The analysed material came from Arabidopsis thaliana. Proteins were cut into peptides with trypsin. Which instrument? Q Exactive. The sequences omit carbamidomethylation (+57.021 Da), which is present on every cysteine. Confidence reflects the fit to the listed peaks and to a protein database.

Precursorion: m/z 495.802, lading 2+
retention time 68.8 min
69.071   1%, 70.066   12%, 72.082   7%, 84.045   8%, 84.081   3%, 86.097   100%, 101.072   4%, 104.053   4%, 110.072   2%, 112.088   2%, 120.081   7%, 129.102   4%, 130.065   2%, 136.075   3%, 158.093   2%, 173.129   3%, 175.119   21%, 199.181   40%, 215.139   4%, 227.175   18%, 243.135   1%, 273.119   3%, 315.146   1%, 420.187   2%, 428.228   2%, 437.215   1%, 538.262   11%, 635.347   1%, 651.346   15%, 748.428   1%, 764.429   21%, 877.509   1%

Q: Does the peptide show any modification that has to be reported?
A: None.

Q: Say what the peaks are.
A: 175.12 [y1+] | 437.22 [y3+] | 538.26 [y4+] | 651.35 [y5+] | 764.43 [y6+] | 877.51 [y7+] | 227.18 [b2+] | 158.09 [y1-NH3+] | 273.12 [y2-NH3+] | 420.19 [y3-NH3+] | 199.18 [a2+] | 215.14 [int LT] | 86.10 [Imm-L/I] | 112.09 [Imm-R-NH3] | 120.08 [Imm-F]

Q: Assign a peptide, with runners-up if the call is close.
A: LIILTFDR (0.99)

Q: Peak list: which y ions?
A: y1, y3, y4, y5, y6 and y7.

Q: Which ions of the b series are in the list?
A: b2.

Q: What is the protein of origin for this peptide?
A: Prolamin-like domain-containing protein (AN1_LOCUS24443, A0A654G7U9), residues 28 to 35; number of other genes with the same peptide: 3.

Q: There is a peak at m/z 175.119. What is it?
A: The peak at m/z 175.119 belongs to y1+, i.e. the last residue (R), charge 1+.